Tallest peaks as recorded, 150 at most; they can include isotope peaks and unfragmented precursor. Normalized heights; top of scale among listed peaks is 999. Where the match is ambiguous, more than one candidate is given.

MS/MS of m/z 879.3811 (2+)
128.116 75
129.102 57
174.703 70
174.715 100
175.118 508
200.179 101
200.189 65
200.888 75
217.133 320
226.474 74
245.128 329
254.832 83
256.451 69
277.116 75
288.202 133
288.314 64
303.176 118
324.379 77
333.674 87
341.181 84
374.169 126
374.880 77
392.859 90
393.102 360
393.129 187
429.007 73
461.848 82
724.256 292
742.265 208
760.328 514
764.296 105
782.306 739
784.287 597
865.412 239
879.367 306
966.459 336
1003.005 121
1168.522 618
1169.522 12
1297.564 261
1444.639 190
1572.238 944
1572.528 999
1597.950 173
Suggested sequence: SEPFESDTGSFAAEQR (fairly high)
Mods: none | Mass error: -3.6 ppm | Protein match: Serine/arginine repetitive matrix protein 2 (G4VL13) | Location: 1008-1023 | Neutral mass: 1756.748 Da | Order not fixed by the main ion series: S1-P3, S6-D7, G9-E14
Interpreted peaks:
1168.522 y11
175.118 y1
966.459 y9
1297.564 y12
865.412 y8
1444.639 y13
374.169 internal-EPF
303.176 y2
1169.522 y11 M+1

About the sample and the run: This one is from Schistosoma mansoni. Conditions of this sample: material: esophageal fragment of adult worm; time: adult, 45 days after mouse infection. The digest was prepared with trypsin. Mass spectrometer: Q Exactive HF.